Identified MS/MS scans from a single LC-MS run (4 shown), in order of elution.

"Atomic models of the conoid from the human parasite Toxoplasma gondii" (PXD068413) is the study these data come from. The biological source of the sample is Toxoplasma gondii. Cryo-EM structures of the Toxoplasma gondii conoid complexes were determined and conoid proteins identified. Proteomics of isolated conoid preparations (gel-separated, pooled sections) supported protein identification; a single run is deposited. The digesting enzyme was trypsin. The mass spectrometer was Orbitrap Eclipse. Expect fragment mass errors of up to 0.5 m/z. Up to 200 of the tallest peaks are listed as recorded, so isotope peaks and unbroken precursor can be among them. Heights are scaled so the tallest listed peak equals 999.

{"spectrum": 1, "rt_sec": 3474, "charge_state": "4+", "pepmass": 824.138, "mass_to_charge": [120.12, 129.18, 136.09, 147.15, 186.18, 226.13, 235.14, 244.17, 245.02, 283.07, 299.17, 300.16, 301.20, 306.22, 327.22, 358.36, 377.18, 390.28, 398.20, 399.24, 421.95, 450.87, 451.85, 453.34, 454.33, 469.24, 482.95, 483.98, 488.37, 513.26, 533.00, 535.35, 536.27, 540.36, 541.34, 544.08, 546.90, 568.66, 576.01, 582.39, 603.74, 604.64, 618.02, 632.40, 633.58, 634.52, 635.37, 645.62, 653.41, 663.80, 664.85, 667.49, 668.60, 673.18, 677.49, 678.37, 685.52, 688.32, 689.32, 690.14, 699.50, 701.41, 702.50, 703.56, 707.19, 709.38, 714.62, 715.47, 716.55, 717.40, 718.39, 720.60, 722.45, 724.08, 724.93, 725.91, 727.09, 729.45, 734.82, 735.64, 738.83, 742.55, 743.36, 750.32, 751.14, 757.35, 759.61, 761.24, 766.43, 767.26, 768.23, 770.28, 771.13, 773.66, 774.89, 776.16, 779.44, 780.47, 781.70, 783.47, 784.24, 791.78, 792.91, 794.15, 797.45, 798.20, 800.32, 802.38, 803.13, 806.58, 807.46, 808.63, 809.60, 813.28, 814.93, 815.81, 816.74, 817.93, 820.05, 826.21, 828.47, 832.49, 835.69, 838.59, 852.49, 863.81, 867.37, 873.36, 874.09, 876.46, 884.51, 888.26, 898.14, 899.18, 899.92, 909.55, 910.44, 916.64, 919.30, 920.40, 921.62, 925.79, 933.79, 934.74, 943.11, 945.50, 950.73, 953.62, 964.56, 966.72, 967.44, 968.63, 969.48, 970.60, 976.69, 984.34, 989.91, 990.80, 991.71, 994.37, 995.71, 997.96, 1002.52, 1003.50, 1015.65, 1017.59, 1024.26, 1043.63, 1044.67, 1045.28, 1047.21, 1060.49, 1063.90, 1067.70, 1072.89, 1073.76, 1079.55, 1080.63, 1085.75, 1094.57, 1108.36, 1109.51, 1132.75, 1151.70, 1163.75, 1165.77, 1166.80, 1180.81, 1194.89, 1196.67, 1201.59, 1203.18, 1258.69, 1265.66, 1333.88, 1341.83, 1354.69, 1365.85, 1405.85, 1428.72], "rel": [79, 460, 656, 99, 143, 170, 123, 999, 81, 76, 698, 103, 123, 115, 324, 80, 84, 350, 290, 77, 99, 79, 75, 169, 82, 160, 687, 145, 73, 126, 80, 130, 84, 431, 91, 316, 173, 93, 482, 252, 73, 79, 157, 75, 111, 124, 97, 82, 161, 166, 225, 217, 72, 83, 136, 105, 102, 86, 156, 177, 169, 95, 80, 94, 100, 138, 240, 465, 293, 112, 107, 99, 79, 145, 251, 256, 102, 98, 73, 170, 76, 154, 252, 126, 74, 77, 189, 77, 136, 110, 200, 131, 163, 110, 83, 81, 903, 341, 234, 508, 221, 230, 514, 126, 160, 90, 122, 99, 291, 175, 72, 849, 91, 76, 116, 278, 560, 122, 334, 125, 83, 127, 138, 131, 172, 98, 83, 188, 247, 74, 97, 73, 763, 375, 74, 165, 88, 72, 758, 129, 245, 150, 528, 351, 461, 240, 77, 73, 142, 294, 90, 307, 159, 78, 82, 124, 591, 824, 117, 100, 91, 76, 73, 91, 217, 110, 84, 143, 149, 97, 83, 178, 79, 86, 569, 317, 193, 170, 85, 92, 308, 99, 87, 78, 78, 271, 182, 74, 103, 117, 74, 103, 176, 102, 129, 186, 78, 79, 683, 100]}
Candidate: YYAAAHNLRPQQFAYAYDAN(+0.98)GKPM(+15.99)SWSR, 0.95
Modifications: deamidation on N20 and oxidation on M24
Molecular formula: C149H209N41O43S
Calculated mass: 3292.5149 Da
Share of listed intensity explained: 26%
Bond coverage: 13 of 27
Protein: Uncharacterized protein (TGME49_266630, A0A125YLZ6)
Species: Toxoplasma gondii
Precursor neutral mass: 3292.523 Da
Annotated peaks: F immonium = 120.12; Y immonium = 136.09; a2 = 299.17; b2 = 327.22; y6(2+) = 390.28; b3 = 398.20; b3 isotope = 399.24; b4 = 469.24; y8(2+) = 482.95; y4 = 535.35; b5 or y9(2+) = 540.36; y10(2+) = 576.01; y6 = 779.44; y6 isotope = 780.47; b14(2+) = 816.74; a8 = 876.46; b15(2+) = 898.14; b16(2+) = 933.79; y8 = 964.56; y26(3+) = 989.91; b9 = 1060.49; b18(2+) = 1072.89; y9 = 1079.55; b19(2+) = 1108.36; b20(2+) = 1165.77; y11 = 1265.66; y12 = 1428.72

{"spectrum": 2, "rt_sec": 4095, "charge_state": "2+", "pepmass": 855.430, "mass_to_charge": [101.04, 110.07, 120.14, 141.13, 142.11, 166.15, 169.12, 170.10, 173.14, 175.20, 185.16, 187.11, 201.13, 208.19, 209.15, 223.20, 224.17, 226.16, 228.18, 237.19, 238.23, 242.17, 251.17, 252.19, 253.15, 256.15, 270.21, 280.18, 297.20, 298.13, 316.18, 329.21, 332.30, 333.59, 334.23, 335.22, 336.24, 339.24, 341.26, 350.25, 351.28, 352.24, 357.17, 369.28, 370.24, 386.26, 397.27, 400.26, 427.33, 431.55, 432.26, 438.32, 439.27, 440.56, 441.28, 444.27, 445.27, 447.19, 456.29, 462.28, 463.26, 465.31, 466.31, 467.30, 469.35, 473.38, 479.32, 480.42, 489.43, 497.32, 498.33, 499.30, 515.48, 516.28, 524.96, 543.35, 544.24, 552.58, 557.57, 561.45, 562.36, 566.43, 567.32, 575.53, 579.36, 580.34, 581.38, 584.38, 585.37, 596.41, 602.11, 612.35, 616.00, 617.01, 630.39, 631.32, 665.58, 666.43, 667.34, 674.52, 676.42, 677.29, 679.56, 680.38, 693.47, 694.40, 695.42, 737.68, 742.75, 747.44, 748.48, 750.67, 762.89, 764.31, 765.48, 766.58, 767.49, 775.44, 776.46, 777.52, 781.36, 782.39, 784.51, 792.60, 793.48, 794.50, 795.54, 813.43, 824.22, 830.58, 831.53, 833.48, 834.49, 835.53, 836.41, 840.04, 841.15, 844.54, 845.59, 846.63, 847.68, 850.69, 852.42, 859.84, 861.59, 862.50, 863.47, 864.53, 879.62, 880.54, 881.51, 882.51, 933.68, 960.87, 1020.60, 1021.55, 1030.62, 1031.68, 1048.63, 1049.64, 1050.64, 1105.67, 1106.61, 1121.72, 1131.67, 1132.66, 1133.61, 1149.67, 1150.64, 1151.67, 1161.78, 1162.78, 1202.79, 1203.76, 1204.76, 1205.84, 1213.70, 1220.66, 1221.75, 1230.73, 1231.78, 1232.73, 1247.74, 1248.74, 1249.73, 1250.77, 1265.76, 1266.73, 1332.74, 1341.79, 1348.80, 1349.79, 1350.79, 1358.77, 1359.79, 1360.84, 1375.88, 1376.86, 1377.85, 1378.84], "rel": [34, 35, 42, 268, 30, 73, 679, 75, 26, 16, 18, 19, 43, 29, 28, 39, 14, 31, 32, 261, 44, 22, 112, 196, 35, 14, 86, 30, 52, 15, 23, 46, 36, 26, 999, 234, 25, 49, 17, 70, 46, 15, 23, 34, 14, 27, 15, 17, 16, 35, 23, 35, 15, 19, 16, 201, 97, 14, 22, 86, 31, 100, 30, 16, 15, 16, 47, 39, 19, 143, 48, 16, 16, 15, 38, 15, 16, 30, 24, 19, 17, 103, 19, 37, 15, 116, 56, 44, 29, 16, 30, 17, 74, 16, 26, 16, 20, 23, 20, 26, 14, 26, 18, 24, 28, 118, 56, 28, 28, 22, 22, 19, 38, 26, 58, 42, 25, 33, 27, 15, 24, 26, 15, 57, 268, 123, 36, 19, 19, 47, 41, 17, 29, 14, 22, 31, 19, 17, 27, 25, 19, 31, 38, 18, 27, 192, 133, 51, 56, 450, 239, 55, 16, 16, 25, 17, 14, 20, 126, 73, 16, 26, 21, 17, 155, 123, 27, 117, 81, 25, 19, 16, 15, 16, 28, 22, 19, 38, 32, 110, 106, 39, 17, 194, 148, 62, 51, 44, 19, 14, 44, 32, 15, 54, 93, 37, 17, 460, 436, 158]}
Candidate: HLVDN(+0.98)NVSPATVQPAF, 0.95
Modifications: deamidation on N5
Molecular formula: C76H116N20O25
Calculated mass: 1708.8420 Da
Share of listed intensity explained: 50%
Bond coverage: 13 of 15
Protein: Myosin-A (O00934)
Species: Toxoplasma gondii
Precursor neutral mass: 1708.845 Da
Annotated peaks: F immonium = 120.14; y1 = 166.15; a2 = 223.20; y2 = 237.19; b2 = 251.17; b3-18 = 332.30; y3 = 334.23; b3 = 350.25; y4-18 = 444.27; y4 = 462.28; y4 isotope = 463.26; b4 = 465.31; b4 isotope = 466.31; b5 = 580.34; b5 isotope = 581.38; a6 = 666.43; b6-17 = 677.29; b6 = 694.40; b6 isotope = 695.42; a7 = 765.48; b7-18 = 775.44; b7 = 793.48; b7 isotope = 794.50; y8 = 830.58; b8-18 = 862.50; b8 = 880.54; b8 isotope = 881.51; b10 = 1048.63; b10 isotope = 1049.64; b11-18 = 1131.67; b11 = 1149.67; b11 isotope = 1150.64; b12-18 = 1230.73; b12-18 isotope = 1231.78; b12 = 1248.74; b12 isotope = 1249.73; a13 = 1348.80; b13-18 = 1358.77; b13-17 = 1359.79; b13 = 1376.86; b13 isotope = 1377.85

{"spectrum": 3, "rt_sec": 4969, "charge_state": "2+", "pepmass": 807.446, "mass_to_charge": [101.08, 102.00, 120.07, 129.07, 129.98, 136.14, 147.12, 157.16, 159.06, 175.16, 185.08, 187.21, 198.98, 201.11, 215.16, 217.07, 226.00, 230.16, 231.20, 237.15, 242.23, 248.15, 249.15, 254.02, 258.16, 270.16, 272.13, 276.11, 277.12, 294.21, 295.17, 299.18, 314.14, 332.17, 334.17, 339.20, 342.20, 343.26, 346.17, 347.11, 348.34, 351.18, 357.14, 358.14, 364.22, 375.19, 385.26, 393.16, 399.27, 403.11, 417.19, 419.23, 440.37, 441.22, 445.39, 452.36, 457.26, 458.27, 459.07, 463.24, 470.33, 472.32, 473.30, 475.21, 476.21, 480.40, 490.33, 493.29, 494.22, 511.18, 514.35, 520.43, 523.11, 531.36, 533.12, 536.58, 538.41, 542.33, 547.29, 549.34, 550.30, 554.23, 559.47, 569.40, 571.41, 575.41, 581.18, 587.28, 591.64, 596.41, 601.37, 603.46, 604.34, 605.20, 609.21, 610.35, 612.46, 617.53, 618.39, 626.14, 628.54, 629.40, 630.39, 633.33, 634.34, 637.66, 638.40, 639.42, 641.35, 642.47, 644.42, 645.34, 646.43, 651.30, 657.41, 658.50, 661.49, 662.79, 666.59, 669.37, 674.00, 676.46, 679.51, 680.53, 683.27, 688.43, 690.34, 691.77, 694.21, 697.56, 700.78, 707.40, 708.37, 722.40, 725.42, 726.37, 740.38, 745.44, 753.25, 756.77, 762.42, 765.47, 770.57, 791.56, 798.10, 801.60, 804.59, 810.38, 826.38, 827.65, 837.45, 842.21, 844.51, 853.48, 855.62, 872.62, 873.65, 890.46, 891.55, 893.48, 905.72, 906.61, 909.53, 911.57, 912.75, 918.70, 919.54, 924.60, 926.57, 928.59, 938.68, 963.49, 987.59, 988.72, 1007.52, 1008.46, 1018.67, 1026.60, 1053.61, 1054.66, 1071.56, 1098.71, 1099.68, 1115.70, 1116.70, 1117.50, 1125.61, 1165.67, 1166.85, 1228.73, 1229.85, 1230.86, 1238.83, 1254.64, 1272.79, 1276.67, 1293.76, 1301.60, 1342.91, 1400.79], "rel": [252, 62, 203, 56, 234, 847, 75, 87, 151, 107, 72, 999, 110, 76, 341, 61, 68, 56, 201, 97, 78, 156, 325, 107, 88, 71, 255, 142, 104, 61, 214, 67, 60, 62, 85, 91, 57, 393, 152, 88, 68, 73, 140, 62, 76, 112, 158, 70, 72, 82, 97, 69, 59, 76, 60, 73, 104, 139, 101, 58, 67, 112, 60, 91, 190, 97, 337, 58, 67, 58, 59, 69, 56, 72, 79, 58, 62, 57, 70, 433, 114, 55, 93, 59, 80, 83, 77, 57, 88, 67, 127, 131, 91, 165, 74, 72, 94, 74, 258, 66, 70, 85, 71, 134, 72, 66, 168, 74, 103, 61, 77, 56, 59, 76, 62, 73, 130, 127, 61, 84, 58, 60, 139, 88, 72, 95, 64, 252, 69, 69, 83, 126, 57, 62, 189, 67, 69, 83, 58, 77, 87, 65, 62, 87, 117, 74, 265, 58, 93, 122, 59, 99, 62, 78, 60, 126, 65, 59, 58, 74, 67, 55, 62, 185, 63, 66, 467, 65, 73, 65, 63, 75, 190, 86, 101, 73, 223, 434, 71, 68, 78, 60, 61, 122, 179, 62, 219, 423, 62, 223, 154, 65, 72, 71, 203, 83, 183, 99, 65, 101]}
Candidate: EAAILQDALLVEAEK picked at isotope +1, 0.90
Modifications: none
Molecular formula: C71H121N17O25
Calculated mass: 1611.8720 Da
Share of listed intensity explained: 14%
Bond coverage: 12 of 14
Protein: Uncharacterized protein (TGME49_221370, S8FE04)
Species: Toxoplasma gondii
Precursor neutral mass: 1612.877 Da (M+1 peak)
Annotated peaks: y1 = 147.12; b2 = 201.11; b3-18 = 254.02; y2-18 = 258.16; b3 = 272.13; y2 = 276.11; b4 = 385.26; y4-18 = 458.27; a5 = 470.33; y4 = 476.21; b5-18 = 480.40; y10-18(2+) = 549.34; y5 = 575.41; y6 = 688.43; precursor-18(2+) = 798.10; y7 = 801.60; y8 = 872.62; y8 isotope = 873.65; y9 = 987.59; y9 isotope = 988.72; y10 = 1115.70; y11 = 1228.73; y11 isotope = 1229.85

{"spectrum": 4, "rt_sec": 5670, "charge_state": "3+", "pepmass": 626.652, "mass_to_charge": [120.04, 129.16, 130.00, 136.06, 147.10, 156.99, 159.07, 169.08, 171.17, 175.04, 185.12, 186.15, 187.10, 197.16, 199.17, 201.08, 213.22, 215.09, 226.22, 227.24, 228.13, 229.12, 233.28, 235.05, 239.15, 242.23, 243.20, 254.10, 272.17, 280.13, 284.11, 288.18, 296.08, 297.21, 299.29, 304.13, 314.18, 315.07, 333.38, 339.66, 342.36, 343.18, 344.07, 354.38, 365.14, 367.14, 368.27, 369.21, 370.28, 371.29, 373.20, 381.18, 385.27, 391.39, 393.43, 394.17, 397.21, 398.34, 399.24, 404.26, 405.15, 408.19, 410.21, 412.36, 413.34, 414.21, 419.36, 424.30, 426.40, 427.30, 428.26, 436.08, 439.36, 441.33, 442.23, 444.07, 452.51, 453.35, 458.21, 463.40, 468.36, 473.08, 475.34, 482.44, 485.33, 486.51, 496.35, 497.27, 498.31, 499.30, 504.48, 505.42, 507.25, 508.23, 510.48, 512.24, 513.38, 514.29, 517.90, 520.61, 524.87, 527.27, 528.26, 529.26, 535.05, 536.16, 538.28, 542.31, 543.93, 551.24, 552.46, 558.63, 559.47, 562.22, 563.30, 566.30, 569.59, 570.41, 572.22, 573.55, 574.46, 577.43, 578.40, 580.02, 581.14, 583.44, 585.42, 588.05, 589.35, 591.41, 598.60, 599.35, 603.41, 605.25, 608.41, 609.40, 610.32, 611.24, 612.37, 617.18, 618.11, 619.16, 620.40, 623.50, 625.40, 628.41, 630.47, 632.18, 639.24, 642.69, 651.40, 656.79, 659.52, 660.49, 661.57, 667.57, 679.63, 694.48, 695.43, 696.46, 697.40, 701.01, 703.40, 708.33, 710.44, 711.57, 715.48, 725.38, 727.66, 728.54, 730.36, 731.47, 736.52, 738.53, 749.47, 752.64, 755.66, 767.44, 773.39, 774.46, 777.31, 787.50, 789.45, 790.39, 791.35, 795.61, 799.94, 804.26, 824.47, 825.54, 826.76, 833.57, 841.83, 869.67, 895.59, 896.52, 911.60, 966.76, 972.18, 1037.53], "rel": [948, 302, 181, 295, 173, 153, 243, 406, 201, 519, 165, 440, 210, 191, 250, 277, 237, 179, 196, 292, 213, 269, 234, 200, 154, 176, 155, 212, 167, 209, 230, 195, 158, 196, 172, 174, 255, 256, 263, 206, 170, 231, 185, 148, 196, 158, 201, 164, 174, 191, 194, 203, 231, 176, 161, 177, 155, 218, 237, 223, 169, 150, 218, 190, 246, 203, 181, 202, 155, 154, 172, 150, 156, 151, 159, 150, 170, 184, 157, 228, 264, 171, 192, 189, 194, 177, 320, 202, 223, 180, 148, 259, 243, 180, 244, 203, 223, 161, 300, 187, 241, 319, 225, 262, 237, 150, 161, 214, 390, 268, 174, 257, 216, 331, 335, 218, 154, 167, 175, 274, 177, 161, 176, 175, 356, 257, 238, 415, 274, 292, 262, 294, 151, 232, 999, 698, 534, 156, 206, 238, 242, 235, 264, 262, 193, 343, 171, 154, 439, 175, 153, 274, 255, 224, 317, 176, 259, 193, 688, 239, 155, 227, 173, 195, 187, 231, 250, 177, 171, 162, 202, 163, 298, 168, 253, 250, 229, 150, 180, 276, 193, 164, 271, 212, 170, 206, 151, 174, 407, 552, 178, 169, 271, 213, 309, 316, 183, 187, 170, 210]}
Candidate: GQIEALVEAAAESGFAASR picked at isotope +1, 0.99
Modifications: none
Molecular formula: C80H129N23O29
Calculated mass: 1875.9327 Da
Share of listed intensity explained: 13%
Bond coverage: 13 of 18
Protein: Uncharacterized protein (TGME49_221370, S8FE04)
Species: Toxoplasma gondii
Precursor neutral mass: 1876.934 Da (M+1 peak)
Annotated peaks: F immonium = 120.04; y1 = 175.04; b2 = 186.15; b3 = 299.29; y4 = 404.26; b4 = 428.26; b11(2+) = 527.27; y6 = 608.41; b6 = 612.37; y7 = 695.43; y7 isotope = 696.46; b7 = 711.57; y8 = 824.47; y9 = 895.59; b9 = 911.60; y11 = 1037.53